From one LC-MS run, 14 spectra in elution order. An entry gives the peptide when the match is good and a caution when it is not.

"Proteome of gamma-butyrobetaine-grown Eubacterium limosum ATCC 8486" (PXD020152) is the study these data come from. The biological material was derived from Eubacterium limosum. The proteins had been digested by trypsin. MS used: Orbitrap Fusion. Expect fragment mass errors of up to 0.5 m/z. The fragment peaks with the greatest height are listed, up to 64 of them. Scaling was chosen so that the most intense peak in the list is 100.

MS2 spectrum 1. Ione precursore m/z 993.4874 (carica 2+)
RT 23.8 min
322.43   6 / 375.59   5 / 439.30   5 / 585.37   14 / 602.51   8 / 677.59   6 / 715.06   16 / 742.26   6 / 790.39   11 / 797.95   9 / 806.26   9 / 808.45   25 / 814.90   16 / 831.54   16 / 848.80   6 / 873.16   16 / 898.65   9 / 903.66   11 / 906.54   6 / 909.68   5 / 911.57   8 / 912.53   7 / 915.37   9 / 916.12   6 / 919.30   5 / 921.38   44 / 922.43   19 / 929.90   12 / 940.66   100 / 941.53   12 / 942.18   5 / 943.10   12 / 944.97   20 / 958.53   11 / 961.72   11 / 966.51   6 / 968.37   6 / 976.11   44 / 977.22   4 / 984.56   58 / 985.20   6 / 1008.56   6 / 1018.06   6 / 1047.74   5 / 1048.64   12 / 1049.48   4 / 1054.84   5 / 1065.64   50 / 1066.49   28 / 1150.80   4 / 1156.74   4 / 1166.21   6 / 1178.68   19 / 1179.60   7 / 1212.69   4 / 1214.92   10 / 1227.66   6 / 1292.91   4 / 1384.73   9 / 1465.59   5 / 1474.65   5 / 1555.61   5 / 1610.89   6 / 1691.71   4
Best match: ELDEAHILPHGGDQVNNK, confident, 99%
Mods: none
Fragment assignments: y5-NH3 585.37, y5 602.51, y13^2 715.06, b7-H2O 790.39, y15-H2O^2 or b15^2 806.26, b7 808.45, y15^2 814.90, y8 831.54, b8-H2O 903.66, b8 921.38, b8+i 922.43, y9 968.37, precursor-H2O^2 984.56, y10-H2O 1047.74, y10-NH3 1048.64, y10-NH3+i 1049.48, y10 1065.64, y10+i 1066.49, y11 1178.68, y11+i 1179.60, b11 1212.69, b13 1384.73, y15-H2O 1610.89

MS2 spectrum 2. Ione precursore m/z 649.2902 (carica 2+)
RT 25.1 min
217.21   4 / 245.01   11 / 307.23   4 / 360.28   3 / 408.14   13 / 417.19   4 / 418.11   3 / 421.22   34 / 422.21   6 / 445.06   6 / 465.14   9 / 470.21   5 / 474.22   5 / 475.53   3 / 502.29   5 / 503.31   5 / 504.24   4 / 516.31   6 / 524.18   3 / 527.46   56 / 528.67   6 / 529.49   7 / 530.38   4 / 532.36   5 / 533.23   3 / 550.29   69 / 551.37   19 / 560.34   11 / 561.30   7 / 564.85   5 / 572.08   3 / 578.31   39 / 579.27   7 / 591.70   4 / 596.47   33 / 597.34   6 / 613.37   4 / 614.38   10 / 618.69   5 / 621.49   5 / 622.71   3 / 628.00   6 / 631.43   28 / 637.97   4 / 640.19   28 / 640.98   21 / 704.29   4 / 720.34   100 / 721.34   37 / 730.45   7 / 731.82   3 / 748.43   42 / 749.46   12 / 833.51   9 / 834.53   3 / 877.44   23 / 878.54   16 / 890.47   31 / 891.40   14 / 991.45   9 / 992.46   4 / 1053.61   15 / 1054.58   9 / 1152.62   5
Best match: DEYGLAVENC[Carbamidomethyl]K, confident, 99%
Mods: carbamidomethylation on C10
Fragment assignments: a2 217.21, b2 245.01, y2 307.23, b3 408.14, y3 421.22, y3+i 422.21, b4 465.14, y9^2 527.46, y4 550.29, y4+i 551.37, b5-H2O 560.34, b5 578.31, b5+i 579.27, b6-H2O or y5-H2O 631.43, precursor-H2O^2 640.19, y6 720.34, y6+i 721.34, b7-H2O 730.45, b7 748.43, b7+i 749.46, y7 833.51, y7+i 834.53, b8 877.44, b8+i 878.54, y8 890.47, y8+i 891.40, b9 991.45, b9+i 992.46, y9 1053.61, y9+i 1054.58

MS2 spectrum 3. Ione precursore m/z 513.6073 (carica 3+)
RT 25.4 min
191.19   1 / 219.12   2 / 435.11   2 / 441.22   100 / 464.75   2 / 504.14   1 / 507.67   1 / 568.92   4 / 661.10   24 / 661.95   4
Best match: FAPSPTGNVHVGSLR, possible, 60% or other, possible, 40%
Fragment assignments: b2 219.12, y13-H2O^3 435.11, y8^2 or y13^3 441.22, y11^2 568.92, y13^2 661.10

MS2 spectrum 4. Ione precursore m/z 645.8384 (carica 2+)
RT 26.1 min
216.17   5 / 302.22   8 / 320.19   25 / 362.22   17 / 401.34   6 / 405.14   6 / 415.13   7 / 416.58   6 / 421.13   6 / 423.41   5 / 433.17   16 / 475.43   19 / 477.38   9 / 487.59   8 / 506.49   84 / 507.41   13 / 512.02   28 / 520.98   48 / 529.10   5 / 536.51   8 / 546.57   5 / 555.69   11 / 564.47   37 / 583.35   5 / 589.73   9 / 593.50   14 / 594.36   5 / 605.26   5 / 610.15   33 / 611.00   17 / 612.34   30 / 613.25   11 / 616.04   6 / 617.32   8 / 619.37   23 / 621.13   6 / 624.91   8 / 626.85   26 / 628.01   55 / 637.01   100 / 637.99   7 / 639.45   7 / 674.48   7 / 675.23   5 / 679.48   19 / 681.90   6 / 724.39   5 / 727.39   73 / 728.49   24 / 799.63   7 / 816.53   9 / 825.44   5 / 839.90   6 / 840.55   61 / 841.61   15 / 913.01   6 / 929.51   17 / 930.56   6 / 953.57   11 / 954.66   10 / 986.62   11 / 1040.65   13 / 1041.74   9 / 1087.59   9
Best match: YSSLIDHLGTGK, confident, 99%
Mods: none
Protein: Glucose-1-phosphate adenylyltransferase subunit GlgD (glgD, A0AAC9QTD6)
Fragment assignments: b3-H2O 320.19, y4 362.22, a4 423.41, b4-H2O 433.17, y5 475.43, y9^2 477.38, y10-H2O^2 512.02, y10^2 520.98, a5 536.51, b5 564.47, y6 612.34, y6+i 613.25, precursor-H2O^2 637.01, b6 679.48, y7 727.39, y7+i 728.49, b7 816.53, y8 840.55, y8+i 841.61, b8 929.51, b8+i 930.56, y9 953.57, b9 986.62, y10 1040.65, y10+i 1041.74, b10 1087.59

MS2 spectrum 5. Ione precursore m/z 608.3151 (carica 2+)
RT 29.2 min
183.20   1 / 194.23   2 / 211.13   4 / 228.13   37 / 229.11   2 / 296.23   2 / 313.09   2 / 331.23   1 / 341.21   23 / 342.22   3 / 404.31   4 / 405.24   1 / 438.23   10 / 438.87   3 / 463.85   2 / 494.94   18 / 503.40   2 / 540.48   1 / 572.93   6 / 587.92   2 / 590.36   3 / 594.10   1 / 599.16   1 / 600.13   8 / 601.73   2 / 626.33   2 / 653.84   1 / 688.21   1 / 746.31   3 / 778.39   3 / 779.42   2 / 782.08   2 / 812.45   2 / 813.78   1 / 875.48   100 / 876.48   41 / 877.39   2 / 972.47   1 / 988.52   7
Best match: LNIPGMSVC[Carbamidomethyl]PK, confident, 99%
Mods: carbamidomethylation on C9
Protein: Large ribosomal subunit protein bL32 (rpmF, A0A0U2MGX6)
Fragment assignments: b2-NH3 211.13, b2 228.13, a3 313.09, b3 341.21, y3 404.31, y3+i 405.24, b4 or y8^2 438.23, y9^2 494.94, y5 590.36, precursor-NH3^2 600.13, b6 626.33, y7 778.39, y7+i 779.42, b8 812.45, y8 875.48, y8+i 876.48, b9 972.47, y9 988.52

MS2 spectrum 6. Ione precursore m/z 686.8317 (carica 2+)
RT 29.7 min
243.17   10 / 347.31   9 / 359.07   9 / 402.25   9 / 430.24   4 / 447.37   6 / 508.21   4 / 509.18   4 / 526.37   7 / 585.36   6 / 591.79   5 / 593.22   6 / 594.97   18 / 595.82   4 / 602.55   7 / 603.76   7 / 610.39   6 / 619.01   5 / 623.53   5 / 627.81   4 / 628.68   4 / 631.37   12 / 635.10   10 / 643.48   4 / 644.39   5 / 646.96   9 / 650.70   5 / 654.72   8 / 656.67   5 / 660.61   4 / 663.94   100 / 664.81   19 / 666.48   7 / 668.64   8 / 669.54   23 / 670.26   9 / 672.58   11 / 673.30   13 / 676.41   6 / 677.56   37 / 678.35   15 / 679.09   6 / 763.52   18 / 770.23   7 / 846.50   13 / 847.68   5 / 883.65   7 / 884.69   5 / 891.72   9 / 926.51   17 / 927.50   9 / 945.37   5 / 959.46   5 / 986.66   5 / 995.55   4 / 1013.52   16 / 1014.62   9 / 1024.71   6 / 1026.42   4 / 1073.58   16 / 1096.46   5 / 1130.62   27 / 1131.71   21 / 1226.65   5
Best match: NQGFYGDMITVK, confident, 99%
Mods: none
Fragment assignments: b2 243.17, y3 347.31, b4-NH3 430.24, b4 447.37, b5-NH3 593.22, b5 610.39, precursor-H2O^2 677.56, y7 763.52, y8 926.51, y8+i 927.50, b9 1026.42, y9 1073.58, y10 1130.62, y10+i 1131.71, b11 1226.65

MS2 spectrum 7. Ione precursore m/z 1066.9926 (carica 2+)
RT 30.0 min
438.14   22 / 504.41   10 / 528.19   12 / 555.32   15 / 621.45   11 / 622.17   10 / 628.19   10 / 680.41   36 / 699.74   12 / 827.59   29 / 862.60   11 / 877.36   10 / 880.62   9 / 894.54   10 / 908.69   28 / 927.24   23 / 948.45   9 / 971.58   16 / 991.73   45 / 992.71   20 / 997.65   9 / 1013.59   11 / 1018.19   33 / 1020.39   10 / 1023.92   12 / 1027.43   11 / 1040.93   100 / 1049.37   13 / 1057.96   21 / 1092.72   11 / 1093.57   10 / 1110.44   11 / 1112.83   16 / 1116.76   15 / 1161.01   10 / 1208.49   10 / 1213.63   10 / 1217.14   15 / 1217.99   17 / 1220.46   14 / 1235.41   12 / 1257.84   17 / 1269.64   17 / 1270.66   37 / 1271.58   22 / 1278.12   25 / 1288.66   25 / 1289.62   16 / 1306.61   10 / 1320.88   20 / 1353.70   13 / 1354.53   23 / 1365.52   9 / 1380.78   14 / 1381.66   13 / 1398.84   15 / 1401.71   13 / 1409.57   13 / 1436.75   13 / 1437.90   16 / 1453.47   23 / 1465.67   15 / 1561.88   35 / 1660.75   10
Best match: SNGVDVYQGTGEVFPDYSAK, probable, 90%
Mods: none
Fragment assignments: b6-NH3 555.32, y6 680.41, y7 827.59, y19^2 1023.92, precursor-H2O^2 1057.96, y10 1112.83, y11 1213.63, y12 1270.66, y12+i 1271.58, b13-H2O 1288.66, b13-H2O+i 1289.62, b13 1306.61, y13-H2O 1380.78, y13-H2O+i 1381.66, y13 1398.84, b14-NH3 1436.75, y14 1561.88, y15 1660.75

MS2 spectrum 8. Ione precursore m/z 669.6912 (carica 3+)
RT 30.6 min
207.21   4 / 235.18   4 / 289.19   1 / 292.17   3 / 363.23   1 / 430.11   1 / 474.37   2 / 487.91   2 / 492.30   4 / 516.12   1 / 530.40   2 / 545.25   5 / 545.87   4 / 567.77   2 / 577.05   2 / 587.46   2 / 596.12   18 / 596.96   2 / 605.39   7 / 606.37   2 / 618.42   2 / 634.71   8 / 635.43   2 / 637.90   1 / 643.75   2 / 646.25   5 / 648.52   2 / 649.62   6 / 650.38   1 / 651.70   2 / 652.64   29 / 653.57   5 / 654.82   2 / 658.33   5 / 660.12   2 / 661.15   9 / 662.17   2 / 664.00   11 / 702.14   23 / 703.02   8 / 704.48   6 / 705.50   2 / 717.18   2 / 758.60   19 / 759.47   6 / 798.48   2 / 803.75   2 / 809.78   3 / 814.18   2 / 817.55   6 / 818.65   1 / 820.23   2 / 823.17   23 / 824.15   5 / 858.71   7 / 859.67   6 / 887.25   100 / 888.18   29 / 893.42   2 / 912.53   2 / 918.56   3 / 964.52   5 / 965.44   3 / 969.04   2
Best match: AYGAELVLTDGAAGMKGAIAK, confident, 99%
Mods: none
Fragment assignments: a2 207.21, b2 235.18, b3 292.17, y11^2 487.91, b5 492.30, y13^2 596.12, b6 605.39, b6+i 606.37, y14^2 652.64, precursor-H2O^3 664.00, y15^2 or b15-H2O^2 702.14, b7 704.48, b7+i 705.50, y16^2 758.60, b8 817.55, b8+i 818.65, y17^2 823.17, y18^2 858.71, y19^2 887.25, b9 918.56

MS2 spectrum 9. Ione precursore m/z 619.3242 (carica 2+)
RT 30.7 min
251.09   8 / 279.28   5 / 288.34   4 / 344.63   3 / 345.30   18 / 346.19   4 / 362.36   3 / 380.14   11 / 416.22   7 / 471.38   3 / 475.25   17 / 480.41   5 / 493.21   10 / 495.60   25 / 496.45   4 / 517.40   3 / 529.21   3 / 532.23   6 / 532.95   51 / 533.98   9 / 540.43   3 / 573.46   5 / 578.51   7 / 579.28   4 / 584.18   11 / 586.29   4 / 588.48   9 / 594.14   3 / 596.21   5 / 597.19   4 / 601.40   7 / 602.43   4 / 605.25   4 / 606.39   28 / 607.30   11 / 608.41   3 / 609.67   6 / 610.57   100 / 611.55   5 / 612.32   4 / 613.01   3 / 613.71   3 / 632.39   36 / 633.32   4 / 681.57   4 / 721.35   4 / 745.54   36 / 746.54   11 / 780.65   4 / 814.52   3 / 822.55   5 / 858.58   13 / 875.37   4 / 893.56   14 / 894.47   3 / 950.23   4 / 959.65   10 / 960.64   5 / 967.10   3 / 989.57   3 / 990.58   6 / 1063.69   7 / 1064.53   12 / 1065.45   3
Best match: DYTLIDTAGLR, confident, 99%
Mods: none
Protein: GTPase Der (der, A0AAC9W401)
Fragment assignments: a2 251.09, b2 279.28, y2 288.34, y3 345.30, b3 380.14, b4-H2O 475.25, b4 493.21, y5 517.40, b5-H2O 588.48, b5 606.39, b5+i 607.30, precursor-H2O^2 610.57, y6 632.39, y6+i 633.32, b6 721.35, y7 745.54, y7+i 746.54, b7 822.55, y8 858.58, b8 893.56, b8+i 894.47, y9 959.65, y9+i 960.64, b10 1063.69

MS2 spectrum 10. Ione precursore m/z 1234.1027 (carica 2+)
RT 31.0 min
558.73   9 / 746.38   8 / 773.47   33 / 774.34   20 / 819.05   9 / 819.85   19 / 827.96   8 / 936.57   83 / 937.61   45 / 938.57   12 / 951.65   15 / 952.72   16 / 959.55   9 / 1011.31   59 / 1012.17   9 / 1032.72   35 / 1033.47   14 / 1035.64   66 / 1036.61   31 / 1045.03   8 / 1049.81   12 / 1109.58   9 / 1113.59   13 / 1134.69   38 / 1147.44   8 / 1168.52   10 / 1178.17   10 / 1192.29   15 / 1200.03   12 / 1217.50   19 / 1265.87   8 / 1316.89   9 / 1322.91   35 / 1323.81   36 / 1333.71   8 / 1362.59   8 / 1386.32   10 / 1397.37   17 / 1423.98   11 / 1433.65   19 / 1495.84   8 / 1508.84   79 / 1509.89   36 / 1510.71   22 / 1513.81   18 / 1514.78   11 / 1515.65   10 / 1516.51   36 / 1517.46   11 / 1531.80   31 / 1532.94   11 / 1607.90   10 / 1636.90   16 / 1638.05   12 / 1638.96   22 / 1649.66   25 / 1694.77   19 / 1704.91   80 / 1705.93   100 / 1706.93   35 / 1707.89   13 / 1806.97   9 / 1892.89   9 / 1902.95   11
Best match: LETAC[Carbamidomethyl]STPVGEGMVVYTNNAVVR, confident, 99%
Mods: carbamidomethylation on C5
Fragment assignments: y7 773.47, y7+i 774.34, y8 936.57, y8+i 937.61, b9 959.55, y9 1035.64, y9+i 1036.61, y10 1134.69, y11 1265.87, y12 1322.91, y12+i 1323.81, b13 1333.71, y14 1508.84, y14+i 1509.89, b15-H2O 1513.81, b15-H2O+i 1514.78, b15 1531.80, b15+i 1532.94, y15 1607.90, b16 1694.77, y16 1704.91, y16+i 1705.93, b18-NH3 or y18 1892.89

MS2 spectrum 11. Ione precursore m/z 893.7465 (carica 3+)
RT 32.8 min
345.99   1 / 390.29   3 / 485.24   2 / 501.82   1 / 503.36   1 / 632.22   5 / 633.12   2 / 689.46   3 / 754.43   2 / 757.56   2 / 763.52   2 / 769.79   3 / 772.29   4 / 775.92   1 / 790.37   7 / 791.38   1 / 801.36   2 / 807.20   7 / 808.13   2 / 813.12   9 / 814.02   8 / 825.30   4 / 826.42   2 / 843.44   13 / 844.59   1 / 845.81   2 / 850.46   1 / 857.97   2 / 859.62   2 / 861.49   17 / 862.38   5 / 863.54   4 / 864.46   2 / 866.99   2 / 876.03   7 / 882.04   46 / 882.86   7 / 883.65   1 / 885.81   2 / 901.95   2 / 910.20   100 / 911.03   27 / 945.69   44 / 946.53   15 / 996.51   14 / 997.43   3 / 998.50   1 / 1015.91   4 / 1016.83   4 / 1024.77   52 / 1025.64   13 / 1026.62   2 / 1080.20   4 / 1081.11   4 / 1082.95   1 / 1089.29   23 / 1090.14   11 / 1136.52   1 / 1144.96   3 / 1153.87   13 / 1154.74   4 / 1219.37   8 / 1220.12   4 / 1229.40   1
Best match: EIMEEGTAPGDVTEEMISAHLYTR, probable, 90%
Mods: none
Fragment assignments: b5 632.22, b5+i 633.12, b7-H2O 772.29, b7 790.37, b7+i 791.38, y22^3 813.12, b8-H2O 843.44, b8-H2O+i 844.59, b8 or y15^2 861.49, y16^2 910.20, y17^2 945.69, y19^2 1024.77, y20^2 1089.29, y21^2 1153.87, y22^2 1219.37

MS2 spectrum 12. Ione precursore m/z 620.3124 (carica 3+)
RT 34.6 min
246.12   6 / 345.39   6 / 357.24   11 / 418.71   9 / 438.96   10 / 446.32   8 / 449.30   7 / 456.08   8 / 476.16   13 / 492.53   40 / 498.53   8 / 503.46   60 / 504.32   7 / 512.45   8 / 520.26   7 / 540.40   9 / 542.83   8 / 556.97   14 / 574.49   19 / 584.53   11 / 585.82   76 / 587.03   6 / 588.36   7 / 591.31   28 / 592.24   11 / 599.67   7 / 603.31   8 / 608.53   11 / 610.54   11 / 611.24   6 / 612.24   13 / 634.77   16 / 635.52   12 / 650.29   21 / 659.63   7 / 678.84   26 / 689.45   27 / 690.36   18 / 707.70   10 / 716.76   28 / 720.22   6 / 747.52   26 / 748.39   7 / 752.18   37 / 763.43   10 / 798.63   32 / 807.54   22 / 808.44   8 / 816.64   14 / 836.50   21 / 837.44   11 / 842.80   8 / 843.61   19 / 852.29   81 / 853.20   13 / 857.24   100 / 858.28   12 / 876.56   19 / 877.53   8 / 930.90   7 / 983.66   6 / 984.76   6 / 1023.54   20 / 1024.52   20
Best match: GVAEAYGVEFFDAGTVVK, confident, 99%
Mods: none
Fragment assignments: b4 357.24, b9^2 438.96, y4 446.32, y9^2 492.53, y5 503.46, y5+i 504.32, b10^2 512.45, y10^2 556.97, y6 574.49, b11^2 585.82, b6 591.31, b6+i 592.24, b13^2 678.84, y7 689.45, b14^2 or y13-H2O^2 707.70, y13^2 716.76, b8 747.52, b8+i 748.39, y14^2 752.18, b16-H2O^2 798.63, b16^2 or y15-H2O^2 807.54, y15^2 816.64, y8 836.50, y8+i 837.44, y16^2 852.29, b17^2 857.24, b9 876.56, b9+i 877.53, y9 983.66, b10 1023.54

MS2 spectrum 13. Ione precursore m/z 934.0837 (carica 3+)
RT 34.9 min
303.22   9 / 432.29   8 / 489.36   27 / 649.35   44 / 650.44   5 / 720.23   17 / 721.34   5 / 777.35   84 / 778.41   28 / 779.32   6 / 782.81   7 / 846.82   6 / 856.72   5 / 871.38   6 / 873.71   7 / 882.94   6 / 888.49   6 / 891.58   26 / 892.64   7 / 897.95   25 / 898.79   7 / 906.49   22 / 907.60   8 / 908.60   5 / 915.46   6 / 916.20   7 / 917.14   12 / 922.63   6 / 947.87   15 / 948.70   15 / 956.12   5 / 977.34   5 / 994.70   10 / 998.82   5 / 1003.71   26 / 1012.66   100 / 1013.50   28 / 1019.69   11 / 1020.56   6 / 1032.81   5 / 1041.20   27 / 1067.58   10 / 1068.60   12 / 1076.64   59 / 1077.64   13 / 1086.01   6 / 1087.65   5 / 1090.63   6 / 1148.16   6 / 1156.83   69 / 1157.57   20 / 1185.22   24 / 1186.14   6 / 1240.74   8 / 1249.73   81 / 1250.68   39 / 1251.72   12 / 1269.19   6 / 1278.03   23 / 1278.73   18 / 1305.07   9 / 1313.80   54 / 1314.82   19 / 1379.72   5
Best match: DASDLWGKDVYETTEALEGAC[Carbamidomethyl]GEGAR, confident, 99%
Mods: carbamidomethylation on C21
Protein: Aldehyde ferredoxin oxidoreductase (B2M23_16025, A0AAC9W3R8)
Fragment assignments: y3 303.22, y4 432.29, y5 489.36, y6 649.35, y6+i 650.44, y8 777.35, y8+i 778.41, y9-H2O 888.49, b16^2 891.58, y17-H2O^2 897.95, y9 906.49, y9+i 907.60, b17^2 947.87, b18-H2O^2 1003.71, b18^2 1012.66, y19-H2O^2 or y10 1019.69, b19^2 1041.20, b20-H2O^2 1067.58, b20^2 1076.64, b10 1087.65, y11 1090.63, b21^2 1156.83, b22^2 1185.22, b23-H2O^2 1240.74, b23^2 1249.73, b24-H2O^2 1269.19, b24^2 1278.03, b25^2 1313.80, b12 1379.72

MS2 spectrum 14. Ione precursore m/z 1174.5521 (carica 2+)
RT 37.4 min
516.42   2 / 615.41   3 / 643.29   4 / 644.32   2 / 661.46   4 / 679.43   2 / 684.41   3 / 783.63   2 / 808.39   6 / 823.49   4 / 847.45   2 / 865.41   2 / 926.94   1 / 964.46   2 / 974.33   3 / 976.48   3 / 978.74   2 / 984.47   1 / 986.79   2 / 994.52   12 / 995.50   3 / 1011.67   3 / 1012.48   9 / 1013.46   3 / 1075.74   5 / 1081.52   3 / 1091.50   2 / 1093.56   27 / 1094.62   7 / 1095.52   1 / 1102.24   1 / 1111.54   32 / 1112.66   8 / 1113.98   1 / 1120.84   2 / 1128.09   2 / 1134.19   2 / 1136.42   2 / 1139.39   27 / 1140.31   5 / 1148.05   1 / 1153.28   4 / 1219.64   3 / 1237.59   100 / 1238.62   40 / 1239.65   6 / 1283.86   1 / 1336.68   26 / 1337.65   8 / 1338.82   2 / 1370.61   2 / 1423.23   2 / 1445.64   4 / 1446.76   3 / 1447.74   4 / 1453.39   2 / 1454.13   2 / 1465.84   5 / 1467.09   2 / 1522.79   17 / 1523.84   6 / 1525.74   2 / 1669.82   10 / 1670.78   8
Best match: SVYESIFGEVPEGMDDYAVLK, probable, 90%
Mods: none
Fragment assignments: b6-H2O 661.46, b6 679.43, b7-H2O 808.39, y7 823.49, b8-H2O 865.41, b9-H2O or y9-NH3 994.52, y9 1011.67, b9 1012.48, b9+i 1013.46, y19^2 1081.52, b10-H2O 1093.56, b10-H2O+i 1094.62, b10 1111.54, b10+i 1112.66, y11-H2O 1219.64, y11 1237.59, y11+i 1238.62, y12 1336.68, b12 1337.65, b12+i 1338.82, y13-H2O 1447.74, y13 1465.84, y14 1522.79, y14+i 1523.84, b14 1525.74, y15 1669.82, y15+i 1670.78